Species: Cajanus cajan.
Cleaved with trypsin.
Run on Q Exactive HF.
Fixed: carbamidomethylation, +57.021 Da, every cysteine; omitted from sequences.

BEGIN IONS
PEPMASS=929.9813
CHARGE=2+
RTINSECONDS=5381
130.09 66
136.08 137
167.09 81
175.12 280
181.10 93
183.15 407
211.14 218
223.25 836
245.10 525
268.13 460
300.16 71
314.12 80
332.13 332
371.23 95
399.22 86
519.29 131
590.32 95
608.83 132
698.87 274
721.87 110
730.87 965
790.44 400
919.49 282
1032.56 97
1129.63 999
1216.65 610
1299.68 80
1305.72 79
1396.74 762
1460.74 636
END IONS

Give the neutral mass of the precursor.
The expression (m/z − 1.00728) × 2 evaluates to 1857.948 Da.

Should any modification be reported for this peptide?
Yes, the peptide has oxidation on M6.

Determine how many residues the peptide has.
18 residues.

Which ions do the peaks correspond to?
ion	m/z
y1	175.12
y5	519.29
y6	590.32
y8	790.44
y9	919.49
y10	1032.56
y11	1129.63
y12	1216.65
y12 2+	608.83
y14	1460.74
y14 2+	730.87
b4	399.22
y13-CH4SO	1299.68
y14-CH4SO	1396.74
y14-CH4SO 2+	698.87
y14-H2O 2+	721.87
b3-H2O	268.13
a4	371.23
internal PL-CO	183.15
internal PL	211.14
internal PM[+15.9949]	245.10
internal PM[+15.9949]S-H2O	314.12
internal PM[+15.9949]S	332.13

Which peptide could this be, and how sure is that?
STPLPM[+15.9949]SPLESLASSAVR 99%

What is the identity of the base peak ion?
The signal at m/z 1129.63 is annotated y11: the last 11 residues (PLESLASSAVR), charge 1+.